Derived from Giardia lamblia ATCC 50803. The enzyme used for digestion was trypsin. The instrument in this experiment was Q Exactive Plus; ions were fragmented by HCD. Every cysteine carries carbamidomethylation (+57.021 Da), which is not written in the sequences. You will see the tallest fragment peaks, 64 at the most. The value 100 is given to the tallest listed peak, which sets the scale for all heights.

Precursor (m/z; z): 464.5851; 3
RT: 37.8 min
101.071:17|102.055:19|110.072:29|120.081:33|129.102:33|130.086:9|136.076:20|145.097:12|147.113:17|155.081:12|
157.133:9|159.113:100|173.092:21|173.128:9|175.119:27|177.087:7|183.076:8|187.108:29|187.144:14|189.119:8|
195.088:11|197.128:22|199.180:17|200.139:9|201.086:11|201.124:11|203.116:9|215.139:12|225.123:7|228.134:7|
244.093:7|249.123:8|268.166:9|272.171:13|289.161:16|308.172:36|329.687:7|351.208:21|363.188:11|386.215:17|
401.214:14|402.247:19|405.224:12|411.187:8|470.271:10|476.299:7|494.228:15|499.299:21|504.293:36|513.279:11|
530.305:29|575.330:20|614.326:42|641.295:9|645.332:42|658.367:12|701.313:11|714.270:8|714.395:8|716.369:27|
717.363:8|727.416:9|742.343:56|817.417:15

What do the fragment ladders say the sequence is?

For precursor m/z 464.5851 and charge 3+: neutral mass 1390.733 Da.

The y ions, taken from the C-terminus, build up from water plus a proton (19.018):
y1 175.119: +156.101 = R
y2 289.161: +114.042 = N
y3 402.247: +113.086 = L/I
y4 530.305: +128.058 = Q
y5 645.332: +115.027 = D
y6 716.369: +71.037 = A
y7 817.417: +101.048 = T
Remainder from the last y ion to MH+: 574.32 = residues not identified by this step

b series read N-terminus first; origin at a proton (1.007):
b2 195.088: +194.081 = tentatively G + H, order unknown
b3 308.172: +113.084 = L/I
b4 405.224: +97.052 = P
b5 504.293: +99.069 = V
b6 575.330: +71.037 = A

From these steps alone: [194.081 Da]LPVATADQLNR. Read L as L or I.

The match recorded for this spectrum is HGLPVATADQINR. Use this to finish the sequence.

194.081 = HG (calculated 194.080)
Its calculated mass is 1390.732 Da, and the precursor gives 1390.733.

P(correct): 99%
Peak assignments: 101.071 [immonium Q], 110.072 [immonium H], 175.119 [y1], 195.088 [b2], 203.116 [b4(2+)], 268.166 [internal GLP], 289.161 [y2], 308.172 [b3], 329.687 [b7-18(2+)], 402.247 [y3], 405.224 [b4], 476.299 [a5], 504.293 [b5], 513.279 [y4-17], 530.305 [y4], 575.330 [b6], 645.332 [y5], 658.367 [b7-18], 716.369 [y6], 817.417 [y7]